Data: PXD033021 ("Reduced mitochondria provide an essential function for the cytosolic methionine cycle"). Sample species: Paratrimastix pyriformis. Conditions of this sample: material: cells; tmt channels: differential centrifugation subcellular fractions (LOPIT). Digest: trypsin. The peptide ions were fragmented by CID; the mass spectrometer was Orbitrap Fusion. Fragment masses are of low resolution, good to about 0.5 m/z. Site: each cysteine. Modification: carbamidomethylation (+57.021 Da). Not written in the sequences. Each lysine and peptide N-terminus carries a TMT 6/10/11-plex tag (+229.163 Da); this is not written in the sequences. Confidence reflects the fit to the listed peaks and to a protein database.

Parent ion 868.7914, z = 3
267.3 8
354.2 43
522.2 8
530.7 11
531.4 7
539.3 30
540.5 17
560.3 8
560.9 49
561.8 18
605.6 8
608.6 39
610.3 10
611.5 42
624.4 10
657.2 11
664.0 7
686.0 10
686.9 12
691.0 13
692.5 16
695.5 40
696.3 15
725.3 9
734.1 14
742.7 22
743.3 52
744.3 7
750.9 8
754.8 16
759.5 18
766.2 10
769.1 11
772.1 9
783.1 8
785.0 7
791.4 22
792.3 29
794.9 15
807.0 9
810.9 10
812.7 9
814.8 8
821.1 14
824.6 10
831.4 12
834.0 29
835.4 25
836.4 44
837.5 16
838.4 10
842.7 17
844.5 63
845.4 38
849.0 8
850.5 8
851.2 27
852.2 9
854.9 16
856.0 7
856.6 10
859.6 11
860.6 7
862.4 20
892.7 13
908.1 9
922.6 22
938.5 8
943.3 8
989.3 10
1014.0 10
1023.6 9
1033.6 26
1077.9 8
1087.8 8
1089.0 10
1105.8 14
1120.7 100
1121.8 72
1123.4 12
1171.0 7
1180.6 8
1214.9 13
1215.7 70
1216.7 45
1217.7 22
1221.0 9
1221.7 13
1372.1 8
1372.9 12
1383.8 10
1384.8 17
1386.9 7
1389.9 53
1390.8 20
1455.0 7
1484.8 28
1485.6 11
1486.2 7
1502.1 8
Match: ASTAGSSAPQQPATPTSPQAPAPVR, 99%
Mods: only the fixed ones | Formula: C108[13C]4H183N32[15N]O38 | Theoretical neutral mass: 2603.3506 Da | Error: +0.7 ppm | Intensity explained: 49% | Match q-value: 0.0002 | Measured neutral mass: 2603.352 Da | Order taken from the database: A1-A4, G5-Q10, P18-Q19, P21-R25
Marked peaks:
y5	539.3
b4	560.3
y11(2+)	560.9
b11(2+)	608.6
y6	610.3
y12(2+)	611.5
b12(2+)	657.2
b13(2+)	692.5
y14(2+)	695.5
b14-H2O(2+)	734.1
b14(2+)	743.3
y15(2+)	759.5
b7 or b15(2+)	791.4
y8	835.4
b8-H2O	844.5
b8-H2O 13C	845.4
y9	922.6
y10	1023.6
b20(2+)	1033.6
y11	1120.7
y11 13C	1121.8
b11 or b24(2+)	1215.7
y12	1221.7
b13	1383.8
y14	1389.9
y14 13C	1390.8
b14	1484.8